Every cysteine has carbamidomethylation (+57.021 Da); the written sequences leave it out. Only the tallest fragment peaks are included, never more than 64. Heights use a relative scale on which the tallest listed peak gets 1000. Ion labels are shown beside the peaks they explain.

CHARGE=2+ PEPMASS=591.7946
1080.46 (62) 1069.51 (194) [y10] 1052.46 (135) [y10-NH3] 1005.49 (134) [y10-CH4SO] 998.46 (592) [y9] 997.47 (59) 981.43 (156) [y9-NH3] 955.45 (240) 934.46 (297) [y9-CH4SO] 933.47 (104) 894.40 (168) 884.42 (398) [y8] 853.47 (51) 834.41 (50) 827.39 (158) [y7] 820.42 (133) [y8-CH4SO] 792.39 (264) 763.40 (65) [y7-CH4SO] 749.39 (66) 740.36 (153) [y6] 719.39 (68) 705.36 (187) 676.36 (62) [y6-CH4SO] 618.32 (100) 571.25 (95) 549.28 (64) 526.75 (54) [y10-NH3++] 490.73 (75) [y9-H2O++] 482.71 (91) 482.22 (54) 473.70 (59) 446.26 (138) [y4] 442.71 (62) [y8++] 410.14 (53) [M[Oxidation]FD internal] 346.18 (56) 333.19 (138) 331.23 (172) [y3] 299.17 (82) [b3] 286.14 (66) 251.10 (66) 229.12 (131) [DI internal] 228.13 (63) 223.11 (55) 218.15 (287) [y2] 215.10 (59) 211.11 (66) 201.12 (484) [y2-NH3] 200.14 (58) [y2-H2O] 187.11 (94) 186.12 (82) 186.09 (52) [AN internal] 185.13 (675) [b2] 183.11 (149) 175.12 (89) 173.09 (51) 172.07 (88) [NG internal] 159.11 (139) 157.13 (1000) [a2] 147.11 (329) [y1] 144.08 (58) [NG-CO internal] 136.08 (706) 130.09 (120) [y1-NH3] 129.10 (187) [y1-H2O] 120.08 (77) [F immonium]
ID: LANGSM[Oxidation]FDIAK
Reliability: 99%
Modified residues: oxidation on M6 | Formula: C51H83N13O17S | Backbone bonds with an ion: 9 of 10 | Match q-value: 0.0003

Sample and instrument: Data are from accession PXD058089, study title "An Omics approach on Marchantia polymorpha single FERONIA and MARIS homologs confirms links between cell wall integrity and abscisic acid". Species of origin: Marchantia polymorpha. The digestion used trypsin. Instrument = Q Exactive Plus; fragmentation = HCD.